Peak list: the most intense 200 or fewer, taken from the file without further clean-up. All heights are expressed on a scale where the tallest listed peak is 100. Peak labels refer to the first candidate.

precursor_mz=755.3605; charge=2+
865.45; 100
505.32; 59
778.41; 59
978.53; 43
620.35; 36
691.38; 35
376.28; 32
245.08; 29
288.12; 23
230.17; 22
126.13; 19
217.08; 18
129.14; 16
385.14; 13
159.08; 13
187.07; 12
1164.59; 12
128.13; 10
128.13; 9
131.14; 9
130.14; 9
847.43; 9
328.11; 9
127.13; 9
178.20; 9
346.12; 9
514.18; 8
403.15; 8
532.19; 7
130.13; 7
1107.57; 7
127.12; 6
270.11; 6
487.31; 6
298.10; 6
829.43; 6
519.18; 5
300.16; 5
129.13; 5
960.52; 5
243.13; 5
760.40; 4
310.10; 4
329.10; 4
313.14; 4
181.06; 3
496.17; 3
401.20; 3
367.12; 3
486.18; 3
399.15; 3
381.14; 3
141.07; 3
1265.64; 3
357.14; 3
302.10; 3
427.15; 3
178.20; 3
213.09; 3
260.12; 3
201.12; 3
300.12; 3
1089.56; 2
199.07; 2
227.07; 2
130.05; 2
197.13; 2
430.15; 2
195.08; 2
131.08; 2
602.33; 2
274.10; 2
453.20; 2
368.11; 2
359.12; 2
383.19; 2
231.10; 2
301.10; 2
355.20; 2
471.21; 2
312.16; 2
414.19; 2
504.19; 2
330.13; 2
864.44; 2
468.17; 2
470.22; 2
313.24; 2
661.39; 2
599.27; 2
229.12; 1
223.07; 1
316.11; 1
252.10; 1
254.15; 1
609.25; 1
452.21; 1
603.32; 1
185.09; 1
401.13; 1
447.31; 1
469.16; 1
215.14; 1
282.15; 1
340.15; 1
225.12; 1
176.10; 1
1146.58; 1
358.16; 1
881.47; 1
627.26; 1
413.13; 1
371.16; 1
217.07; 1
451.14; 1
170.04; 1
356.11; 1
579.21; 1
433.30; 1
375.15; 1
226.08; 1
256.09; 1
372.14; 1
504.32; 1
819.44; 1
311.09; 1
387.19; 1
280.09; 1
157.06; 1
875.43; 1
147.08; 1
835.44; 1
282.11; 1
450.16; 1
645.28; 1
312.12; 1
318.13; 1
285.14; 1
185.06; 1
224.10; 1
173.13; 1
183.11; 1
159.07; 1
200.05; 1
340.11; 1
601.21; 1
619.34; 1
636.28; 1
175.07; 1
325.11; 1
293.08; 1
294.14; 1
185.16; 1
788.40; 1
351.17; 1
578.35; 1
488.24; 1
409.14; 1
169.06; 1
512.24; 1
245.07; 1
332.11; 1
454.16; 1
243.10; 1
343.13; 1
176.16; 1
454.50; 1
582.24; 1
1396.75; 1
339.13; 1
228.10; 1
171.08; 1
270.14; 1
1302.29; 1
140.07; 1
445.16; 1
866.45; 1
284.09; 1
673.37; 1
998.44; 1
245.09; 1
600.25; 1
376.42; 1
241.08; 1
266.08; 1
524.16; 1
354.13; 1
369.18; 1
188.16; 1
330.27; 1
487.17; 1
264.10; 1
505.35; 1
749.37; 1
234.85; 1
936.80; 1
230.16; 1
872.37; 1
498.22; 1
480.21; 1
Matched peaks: y1 +K(tmt) 376.28; y2 +E 505.32; y3 +D 620.35; y4 +A 691.38; y5 +S 778.41; y6 +S 865.45; y7 +L 978.53; y8 +E 1107.57; y9 +G 1164.59; y10 +T 1265.64; b2 +DE 245.08; b3 +T 346.12; b4 +G 403.15; b5 +E 532.19; b6 +L 645.28; y2-H2O 487.31; y3-H2O 602.33; y3-NH3 603.32; y4-H2O 673.37; y5-H2O 760.40; y6-H2O 847.43; y7-H2O 960.52; y8-H2O 1089.56; y9-H2O 1146.58; b2-H2O 227.07; b3-H2O 328.11; b4-H2O 385.14; b5-H2O 514.18; b6-H2O 627.26; b9-H2O 872.37; a2 217.08; a3 318.13; a4 375.15; a5 504.19; int. TG-CO 131.08; int. TG-H2O 141.07; int. SS-CO 147.08; int. SS-H2O 157.06; int. TG 159.08; int. GE-H2O 169.06; int. LS-CO 173.13; int. SS 175.07; int. LS-H2O 183.11; int. GE 187.07; int. LS 201.12; int. ET-H2O 213.09; int. EL-CO 215.14; int. EL-H2O 225.12; int. ET 231.10; int. EL 243.13; int. SAD-H2O 256.09; int. ETG-H2O 270.11; int. SAD 274.10; int. GEL-H2O 282.15; int. ETG 288.12; int. ADE-H2O 298.10; int. GEL 300.16; int. ADE 316.11; int. GELS 387.19; int. TGEL 401.20; intact tag 230.17; reporter ion 126.13; reporter ion 127.12; reporter ion 127.13; reporter ion 128.13; reporter ion 128.13; reporter ion 129.13; reporter ion 129.14; reporter ion 130.13; reporter ion 130.14; reporter ion 131.14; y6 iso1 866.45
Rank 1: DETGELSSADEK(tmt) (confident)
Elemental formula: C58[13C]4H101N14[15N]O28
Monoisotopic mass: 1508.7045 Da
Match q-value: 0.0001
Neutral mass: 1508.706 Da

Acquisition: In terms of species, the sample is from Mus musculus. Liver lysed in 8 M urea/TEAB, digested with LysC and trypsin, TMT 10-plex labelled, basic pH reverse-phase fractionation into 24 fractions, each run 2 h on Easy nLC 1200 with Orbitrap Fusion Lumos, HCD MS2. Experimental condition: run type: fraction series; material: liver; genotype: Hlcs floxed; time: 24 h fasted; tmt mix: eGFP-injected control and iCre-injected Hlcs liver knockout; fraction: 9. Proteins were proteolysed with trypsin. The instrument in this experiment was Orbitrap Fusion Lumos; ions were fragmented by HCD.